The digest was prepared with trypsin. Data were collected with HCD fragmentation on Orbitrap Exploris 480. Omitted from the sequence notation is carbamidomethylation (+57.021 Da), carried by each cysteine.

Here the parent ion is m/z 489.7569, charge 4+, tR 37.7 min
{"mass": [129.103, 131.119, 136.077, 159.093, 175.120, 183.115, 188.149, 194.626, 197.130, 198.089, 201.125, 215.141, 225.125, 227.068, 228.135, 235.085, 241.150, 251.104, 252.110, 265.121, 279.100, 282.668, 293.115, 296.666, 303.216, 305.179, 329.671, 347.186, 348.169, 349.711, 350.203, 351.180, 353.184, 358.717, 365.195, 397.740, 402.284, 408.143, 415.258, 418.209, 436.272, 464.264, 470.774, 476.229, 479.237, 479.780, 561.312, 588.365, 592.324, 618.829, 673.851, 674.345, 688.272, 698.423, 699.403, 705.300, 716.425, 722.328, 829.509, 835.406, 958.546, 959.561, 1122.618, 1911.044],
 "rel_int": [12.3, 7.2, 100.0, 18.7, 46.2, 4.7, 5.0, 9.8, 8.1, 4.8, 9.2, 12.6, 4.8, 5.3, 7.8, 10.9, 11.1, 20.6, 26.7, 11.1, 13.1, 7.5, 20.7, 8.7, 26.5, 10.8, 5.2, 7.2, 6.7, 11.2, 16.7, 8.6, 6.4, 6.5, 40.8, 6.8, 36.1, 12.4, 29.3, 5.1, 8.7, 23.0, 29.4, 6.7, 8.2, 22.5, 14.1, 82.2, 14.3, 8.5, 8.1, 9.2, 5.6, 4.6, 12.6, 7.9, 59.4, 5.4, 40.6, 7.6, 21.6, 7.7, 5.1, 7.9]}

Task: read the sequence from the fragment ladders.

The precursor m/z of 489.7569 at charge 4+ translates to a neutral mass of 1954.998 Da.

Reading the y ions from the C-terminus, with water plus a proton (19.018) as the start:
y1 175.120: +156.102 = R
y2 303.216: +128.096 = K
y3 402.284: +99.068 = V
y4 588.365: +186.081 = W
y5 716.425: +128.060 = Q
y6 829.509: +113.084 = L/I
y7 958.546: +129.037 = E
The gap from the last y ion to the whole peptide (MH+) is 997.46, which corresponds to an unresolved gap

b series, read from the N-terminus, starting from a proton (1.007):
b2 228.135: +227.128 = perhaps A + R, or L/I + N, or Q + V (order unknown)
b3 365.195: +137.060 = H
b4 464.264: +99.069 = V
b5 592.324: +128.060 = Q
b7 835.406: +243.082 = perhaps D + Q, or E + N, or G + W (order unknown)

Given the precursor mass, the b ion at 835.406 and the y ion at 958.546 break bonds that are 163.06 apart: Y

Putting the steps together: [gap 227.128]HVQ[gap 243.082]YELQWVKR. This is not a full sequence. Each L may be isoleucine.

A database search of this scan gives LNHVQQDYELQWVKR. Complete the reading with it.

227.128: LN, 227.127 by calculation
243.082: QD, 243.086 by calculation
Calculated mass 1955.001 Da; observed 1954.998 Da.

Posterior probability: 99%
Annotation: {"136.077": "imm. Y", "588.365": "y_4", "716.425": "y_5", "175.120": "y_1", "365.195": "b_3", "829.509": "y_6", "402.284": "y_3", "470.774": "y_7-H2O^2", "415.258": "y_6^2", "252.110": "int NH", "303.216": "y_2", "464.264": "b_4", "479.780": "y_7^2", "958.546": "y_7", "293.115": "int YE", "251.104": "int DY-CO", "159.093": "imm. W", "350.203": "y_5-NH3^2", "592.324": "b_5", "561.312": "y_8^2", "279.100": "int DY", "699.403": "y_5-NH3", "408.143": "int DYE", "265.121": "int YE-CO", "674.345": "y_10-NH3^2", "296.666": "b_5^2", "436.272": "a_4", "351.180": "int NHV", "618.829": "y_9^2", "479.237": "int NHVQ", "673.851": "y_10-H2O^2", "228.135": "b_2", "835.406": "b_7", "347.186": "b_3-H2O", "348.169": "b_3-NH3", "358.717": "y_5^2", "418.209": "b_7^2"}